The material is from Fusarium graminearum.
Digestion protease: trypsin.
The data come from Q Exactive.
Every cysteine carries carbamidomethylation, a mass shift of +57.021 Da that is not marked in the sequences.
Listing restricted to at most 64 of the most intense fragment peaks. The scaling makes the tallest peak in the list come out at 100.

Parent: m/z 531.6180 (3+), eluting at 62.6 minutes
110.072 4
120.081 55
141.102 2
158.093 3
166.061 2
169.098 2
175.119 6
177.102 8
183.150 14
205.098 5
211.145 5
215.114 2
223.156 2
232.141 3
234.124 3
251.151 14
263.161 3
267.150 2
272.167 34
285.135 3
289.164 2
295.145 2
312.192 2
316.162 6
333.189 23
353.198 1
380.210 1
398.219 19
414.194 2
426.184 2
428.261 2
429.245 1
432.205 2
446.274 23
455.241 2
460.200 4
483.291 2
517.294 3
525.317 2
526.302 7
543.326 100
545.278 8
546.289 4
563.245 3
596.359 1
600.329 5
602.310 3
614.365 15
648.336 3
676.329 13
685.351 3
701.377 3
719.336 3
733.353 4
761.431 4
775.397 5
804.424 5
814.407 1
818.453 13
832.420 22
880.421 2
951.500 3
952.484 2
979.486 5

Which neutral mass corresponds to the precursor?
Taking the proton mass 1.00728 off the m/z and then multiplying by 3 gives 1591.832 Da.

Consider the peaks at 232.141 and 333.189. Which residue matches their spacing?
Gap of 101.048 observed, consistent with residue mass 101.048 for threonine (T).

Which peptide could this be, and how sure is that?
LHFFMVGFAPLTGR
Reliability: very strong

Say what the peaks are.
| m/z | ion |
|---|---|
| 543.326 | y5 |
| 120.081 | F immonium |
| 272.167 | y5^2 |
| 333.189 | y3 |
| 446.274 | y4 |
| 832.420 | b7 |
| 398.219 | b3 |
| 614.365 | y6 |
| 251.151 | b2 |
| 183.150 | int. PL-CO |
| 676.329 | b5 |
| 818.453 | y8 |
| 177.102 | int. GF-CO |
| 526.302 | y5-NH3 |
| 316.162 | y3-NH3 |
| 175.119 | y1 |
| 804.424 | a7 |
| 211.145 | int. PL |
| 979.486 | b8 |
| 205.098 | int. GF |
| 775.397 | b6 |
| 110.072 | H immonium |
| 761.431 | y7 |
| 951.500 | a8 |
| 232.141 | y2 |
| 158.093 | y1-NH3 |
| 285.135 | int. HF |
| 648.336 | a5 |
| 563.245 | int. HFFM |
| 263.161 | y5-H2O^2 |
| 312.192 | int. PLT |
| 525.317 | y5-H2O |
| 215.114 | y2-NH3 |
| 428.261 | y4-H2O |
| 426.184 | int. FFM |
| 223.156 | a2 |
| 295.145 | int. FF |
| 432.205 | int. HFF |
| 267.150 | int. FF-CO |
| 169.098 | int. AP |
| 141.102 | int. AP-CO |
| 429.245 | y4-NH3 |
| 596.359 | y6-H2O |
| 380.210 | b3-H2O |
| 814.407 | b7-H2O |

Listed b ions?
b2, b3, b5, b6, b7 and b8.